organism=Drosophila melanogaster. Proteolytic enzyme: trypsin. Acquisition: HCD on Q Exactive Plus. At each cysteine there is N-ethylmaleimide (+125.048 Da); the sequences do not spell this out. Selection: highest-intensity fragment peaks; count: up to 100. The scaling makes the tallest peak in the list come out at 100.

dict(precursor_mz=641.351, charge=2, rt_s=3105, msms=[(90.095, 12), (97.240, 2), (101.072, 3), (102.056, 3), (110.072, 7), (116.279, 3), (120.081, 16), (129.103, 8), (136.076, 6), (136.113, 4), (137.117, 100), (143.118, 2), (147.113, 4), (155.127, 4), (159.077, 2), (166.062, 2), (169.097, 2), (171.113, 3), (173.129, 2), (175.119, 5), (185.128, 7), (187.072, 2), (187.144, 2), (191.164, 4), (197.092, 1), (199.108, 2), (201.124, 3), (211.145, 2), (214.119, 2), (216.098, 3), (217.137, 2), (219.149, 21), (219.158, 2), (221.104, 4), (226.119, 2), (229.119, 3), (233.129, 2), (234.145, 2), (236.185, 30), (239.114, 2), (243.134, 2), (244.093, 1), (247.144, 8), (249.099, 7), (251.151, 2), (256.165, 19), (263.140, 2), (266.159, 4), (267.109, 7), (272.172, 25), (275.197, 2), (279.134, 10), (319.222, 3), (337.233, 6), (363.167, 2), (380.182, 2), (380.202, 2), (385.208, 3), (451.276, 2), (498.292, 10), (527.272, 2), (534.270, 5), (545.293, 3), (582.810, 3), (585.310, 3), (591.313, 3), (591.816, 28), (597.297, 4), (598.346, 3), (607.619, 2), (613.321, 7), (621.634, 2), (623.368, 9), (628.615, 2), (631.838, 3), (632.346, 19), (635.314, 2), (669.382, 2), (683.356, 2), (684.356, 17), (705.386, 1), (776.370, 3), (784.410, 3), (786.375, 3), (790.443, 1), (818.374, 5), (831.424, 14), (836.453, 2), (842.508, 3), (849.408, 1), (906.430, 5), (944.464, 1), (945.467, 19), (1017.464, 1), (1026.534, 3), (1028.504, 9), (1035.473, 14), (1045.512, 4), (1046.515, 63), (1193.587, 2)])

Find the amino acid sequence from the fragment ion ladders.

The precursor has m/z 641.351 and charge 2+, which gives a neutral mass of 1280.687 Da.

The y series is read from the C-terminus and starts from water plus a proton (19.018):
y1 185.128: +166.110 = R(+10.01)
y2 256.165: +71.037 = A
y3 385.208: +129.043 = E
y4 498.292: +113.084 = L/I
y5 613.321: +115.029 = D
y6 684.356: +71.035 = A
y7 831.424: +147.068 = F
y8 945.467: +114.043 = N
y9 1046.515: +101.048 = T
Gap from the last y ion to MH+: 235.18 = an unassigned stretch

The b ions, taken from the N-terminus, build up from a proton (1.007):
b ion 236.185: +235.178 = an unassigned stretch
b ion 337.233: +101.048 = T
b ion 451.276: +114.043 = N
b ion 598.346: +147.070 = F
b ion 669.382: +71.036 = A
b ion 784.410: +115.028 = D
b ion 1026.534: +242.124 = possibly E + L/I, or K + N (order not shown)
The whole peptide (MH+ - H2O) lies 237.15 above the last b ion, matching an unassigned stretch

What the steps support is [235.178]TNFADLEAR(+10.01); they leave the rest open. Read L as L or I.

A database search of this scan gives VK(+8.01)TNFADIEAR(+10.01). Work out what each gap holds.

- VK(+8.01): calculated 235.178, observed 235.178
Total: 1280.684 Da calculated, 1280.687 Da from the precursor.

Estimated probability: 99%
Fragment ions: {"y1": 185.128, "y2": 256.165, "y3": 385.208, "y4": 498.292, "y5": 613.321, "y6": 684.356, "y7": 831.424, "y8": 945.467, "y9": 1046.515, "y10++": 591.816, "b2": 236.185, "b3": 337.233, "b4": 451.276, "b5": 598.346, "b6": 669.382, "b7": 784.410, "b9": 1026.534, "y9-H2O": 1028.504, "y10-H2O++": 582.810, "b2-NH3": 219.158, "b3-H2O": 319.222, "precursor-H2O++": 632.346, "internal-AD-CO": 159.077, "internal-AD": 187.072, "internal-DI-CO": 201.124, "internal-TN": 216.098, "internal-DI": 229.119, "internal-IE": 243.134, "internal-TNF": 363.167, "Imm-E": 102.056, "Imm-F": 120.081}